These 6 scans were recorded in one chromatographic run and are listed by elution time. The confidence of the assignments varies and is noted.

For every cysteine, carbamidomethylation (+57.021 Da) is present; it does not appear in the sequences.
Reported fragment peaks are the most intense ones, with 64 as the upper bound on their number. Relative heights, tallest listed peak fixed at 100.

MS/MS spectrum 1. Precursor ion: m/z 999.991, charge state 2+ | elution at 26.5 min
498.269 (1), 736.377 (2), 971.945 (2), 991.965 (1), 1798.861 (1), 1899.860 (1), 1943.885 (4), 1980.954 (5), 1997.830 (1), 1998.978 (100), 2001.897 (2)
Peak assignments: 1798.861 (y17), 736.377 (b7), 1998.978 (parent)
Proposed sequence: VTGHINNPNGTVNTSFNGR (60%); or none of these (40%)

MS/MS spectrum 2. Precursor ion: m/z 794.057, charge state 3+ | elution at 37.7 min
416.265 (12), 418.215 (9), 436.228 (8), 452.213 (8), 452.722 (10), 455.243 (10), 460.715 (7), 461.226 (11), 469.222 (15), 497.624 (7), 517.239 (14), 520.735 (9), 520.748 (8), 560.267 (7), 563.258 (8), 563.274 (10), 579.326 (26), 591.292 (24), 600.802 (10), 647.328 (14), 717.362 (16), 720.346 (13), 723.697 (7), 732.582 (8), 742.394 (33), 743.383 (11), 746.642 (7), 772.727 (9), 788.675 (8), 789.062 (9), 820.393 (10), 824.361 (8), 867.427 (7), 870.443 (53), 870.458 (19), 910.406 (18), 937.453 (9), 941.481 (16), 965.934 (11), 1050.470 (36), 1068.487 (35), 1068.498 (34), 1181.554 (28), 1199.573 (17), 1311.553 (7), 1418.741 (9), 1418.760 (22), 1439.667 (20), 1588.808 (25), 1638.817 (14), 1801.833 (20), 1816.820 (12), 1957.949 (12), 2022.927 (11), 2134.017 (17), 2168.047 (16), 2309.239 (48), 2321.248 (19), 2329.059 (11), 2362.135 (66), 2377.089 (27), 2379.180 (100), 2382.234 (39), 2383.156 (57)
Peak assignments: 416.265 (y4), 579.326 (y5), 742.394 (y6), 870.443 (y7), 941.481 (y8), 1199.573 (y11), 937.453 (b9), 469.222 (b9^2+), 1068.487 (b10), 1181.554 (b11), 591.292 (b11^2+), 1439.667 (b14), 720.346 (b14^2+), 1801.833 (b17), 563.274 (y10-NH3^2+), 1068.498 (y20-NH3^2+), 460.715 (b9-NH3^2+), 1050.470 (b10-H2O)
Proposed sequence: INHGNLSNSMIGNSAQYYGIAR (90%)
Modified residues: none; Protein: Nucleotidyltransferase (D1632_04440, A0A3M7LEE5); Species: Chryseobacterium nematophagum; Order taken from the database: I1-S9, G12-S14, G19-R22

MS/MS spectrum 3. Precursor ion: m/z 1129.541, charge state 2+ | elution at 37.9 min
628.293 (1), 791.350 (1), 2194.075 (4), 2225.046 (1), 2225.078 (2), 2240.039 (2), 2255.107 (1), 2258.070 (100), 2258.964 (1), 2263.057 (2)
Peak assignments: 628.293 (b6), 791.350 (b7), 2258.070 (parent)
Proposed sequence: NDAVDIYPSQVKDM(ox)MTISSK (30%); or NDAVDIYPSQVKDMM(ox)TISSK (30%); or none of these (40%)
The peaks do not settle the modification site.

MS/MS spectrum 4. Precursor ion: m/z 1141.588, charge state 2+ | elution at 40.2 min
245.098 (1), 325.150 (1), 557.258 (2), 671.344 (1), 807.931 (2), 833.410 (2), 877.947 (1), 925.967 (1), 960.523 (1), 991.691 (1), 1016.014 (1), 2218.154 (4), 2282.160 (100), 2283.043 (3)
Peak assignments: 557.258 (b5), 833.410 (b7), 325.150 (b3-H2O), 1016.014 (b18-H2O^2+), 2282.160 (parent)
Proposed sequence: NEVVDIYPTQVKDVM(ox)TISSK (60%); or none of these (40%)

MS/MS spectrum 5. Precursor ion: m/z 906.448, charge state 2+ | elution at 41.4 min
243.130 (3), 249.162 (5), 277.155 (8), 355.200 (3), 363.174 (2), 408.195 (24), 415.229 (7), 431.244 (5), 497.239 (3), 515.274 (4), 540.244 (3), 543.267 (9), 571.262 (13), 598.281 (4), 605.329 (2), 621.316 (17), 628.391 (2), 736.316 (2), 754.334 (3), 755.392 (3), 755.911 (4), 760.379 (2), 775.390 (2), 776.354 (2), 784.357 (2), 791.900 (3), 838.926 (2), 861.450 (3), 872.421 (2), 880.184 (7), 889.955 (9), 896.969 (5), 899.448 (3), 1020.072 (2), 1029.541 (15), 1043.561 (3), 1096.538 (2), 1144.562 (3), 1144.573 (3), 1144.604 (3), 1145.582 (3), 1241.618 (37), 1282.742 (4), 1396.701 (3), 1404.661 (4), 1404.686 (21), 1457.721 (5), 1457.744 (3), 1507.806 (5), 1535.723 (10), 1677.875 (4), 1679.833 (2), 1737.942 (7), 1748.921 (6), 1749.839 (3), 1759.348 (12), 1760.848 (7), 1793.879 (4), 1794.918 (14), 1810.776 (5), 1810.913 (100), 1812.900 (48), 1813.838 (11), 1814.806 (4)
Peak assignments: 543.267 (y8^2+), 1241.618 (y9), 621.316 (y9^2+), 1404.661 (y10), 1535.723 (y11), 277.155 (b2), 408.195 (b3), 571.262 (b4), 249.162 (a2), 598.281 (int. MYRF)
Proposed sequence: IYMYRFRPDYEMK (40%); or YIMYPNPATETVHFK picked at isotope +1 (20%); or none of these (40%)
More than one peptide fits the precursor and some of the fragments.

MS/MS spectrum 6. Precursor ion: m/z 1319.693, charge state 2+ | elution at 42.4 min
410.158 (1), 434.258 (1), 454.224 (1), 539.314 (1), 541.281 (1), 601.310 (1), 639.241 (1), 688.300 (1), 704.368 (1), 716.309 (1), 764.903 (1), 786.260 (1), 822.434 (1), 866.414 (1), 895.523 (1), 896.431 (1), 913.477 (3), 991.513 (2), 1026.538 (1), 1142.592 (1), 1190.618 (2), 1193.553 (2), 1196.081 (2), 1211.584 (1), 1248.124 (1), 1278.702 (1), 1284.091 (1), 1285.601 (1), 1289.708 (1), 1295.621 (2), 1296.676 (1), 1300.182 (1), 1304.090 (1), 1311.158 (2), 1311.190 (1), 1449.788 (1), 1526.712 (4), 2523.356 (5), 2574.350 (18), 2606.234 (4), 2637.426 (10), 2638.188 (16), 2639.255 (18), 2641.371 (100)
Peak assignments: 434.258 (y4), 896.431 (y8), 1449.788 (y13), 2523.356 (y22), 913.477 (b8), 1026.538 (b9), 454.224 (b4-NH3), 1311.158 (parent-NH3^2+)
Proposed sequence: DIKNEVVDIYPTQVKDVM(ox)TISSK (90%)
Modified residues: oxidation on M18; Protein: T9SS C-terminal target domain-containing protein (D1632_17690, A0A3M7L7F5); Species: Chryseobacterium nematophagum; Order taken from the database: I2-D8, P11-K15, D16-T19, I20-K23

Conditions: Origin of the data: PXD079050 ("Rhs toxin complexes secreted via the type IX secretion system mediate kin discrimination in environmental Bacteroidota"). Material from Chryseobacterium nematophagum was analysed. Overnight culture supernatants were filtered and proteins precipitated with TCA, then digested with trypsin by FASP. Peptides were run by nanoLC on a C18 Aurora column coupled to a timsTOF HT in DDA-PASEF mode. Experimental condition: material: culture supernatant (secreted proteins); genotype: wild type; time: overnight culture; extract: TCA precipitation. For digestion, trypsin was used. Instrument: timsTOF HT.